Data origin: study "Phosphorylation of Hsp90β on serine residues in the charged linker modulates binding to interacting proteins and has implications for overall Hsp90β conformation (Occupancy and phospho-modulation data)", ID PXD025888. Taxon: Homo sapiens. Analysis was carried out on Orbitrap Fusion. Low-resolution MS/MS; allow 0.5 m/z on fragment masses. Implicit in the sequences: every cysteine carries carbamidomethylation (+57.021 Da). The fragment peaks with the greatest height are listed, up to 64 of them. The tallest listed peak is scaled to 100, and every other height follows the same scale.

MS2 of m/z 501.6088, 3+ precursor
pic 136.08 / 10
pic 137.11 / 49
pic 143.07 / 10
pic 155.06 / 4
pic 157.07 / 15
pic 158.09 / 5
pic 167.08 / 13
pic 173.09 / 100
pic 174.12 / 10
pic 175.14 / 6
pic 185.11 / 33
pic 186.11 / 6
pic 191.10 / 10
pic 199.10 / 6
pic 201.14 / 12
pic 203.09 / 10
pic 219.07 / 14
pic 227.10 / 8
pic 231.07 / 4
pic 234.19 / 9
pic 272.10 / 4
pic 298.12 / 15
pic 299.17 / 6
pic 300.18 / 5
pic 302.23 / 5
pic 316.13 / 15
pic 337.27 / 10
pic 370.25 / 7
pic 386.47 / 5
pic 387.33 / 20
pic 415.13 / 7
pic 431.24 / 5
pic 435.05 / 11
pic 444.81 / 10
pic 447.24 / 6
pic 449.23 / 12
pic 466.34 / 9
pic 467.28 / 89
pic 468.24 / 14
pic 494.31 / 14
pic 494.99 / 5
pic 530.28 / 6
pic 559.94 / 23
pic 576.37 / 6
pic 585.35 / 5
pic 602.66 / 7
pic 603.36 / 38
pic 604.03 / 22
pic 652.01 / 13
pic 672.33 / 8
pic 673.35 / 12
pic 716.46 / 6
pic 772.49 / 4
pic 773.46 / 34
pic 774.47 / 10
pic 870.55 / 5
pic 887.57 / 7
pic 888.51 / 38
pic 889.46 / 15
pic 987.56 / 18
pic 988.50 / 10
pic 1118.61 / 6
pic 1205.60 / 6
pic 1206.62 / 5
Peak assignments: y2++ = 157.07; y1-H2O+ = 167.08; a2+ = 173.09; y1+ = 185.11; b2+ = 201.14; y4++ = 234.19; b3+ = 298.12; y5++ = 302.23; y3+ = 370.25; y7++ = 387.33; y12+++ = 435.05; y8++ = 444.81; y4-H2O+ = 449.23; y4+ = 467.28; y4+ 13C = 468.24; y9++ = 494.31; y10++ = 559.94; y5-H2O+ = 585.35; y5+ = 603.36; y12++ = 652.01; y6+ = 716.46; y7+ = 773.46; y7+ 13C = 774.47; y8-H2O+ = 870.55; y8+ = 888.51; y8+ 13C = 889.46; y9+ = 987.56; y9+ 13C = 988.50; y10+ = 1118.61; y11+ = 1205.60; y11+ 13C = 1206.62
Interpretation: SIPSMVDGLK[Label:13C(6)15N(2)]PGQR[Label:13C(6)15N(4)]
Posterior probability: 0.99
Other candidates: none
Theoretical neutral mass: 1501.8042 Da
Precursor mass error: +0.3 ppm
Intensity explained: 67%
Bonds covered: 12 of 13
Protein: DNA topoisomerase 2-alpha (TOP2A, P11388)
Position in protein: 714-727
Protein's organism: Homo sapiens
Measured neutral mass: 1501.805 Da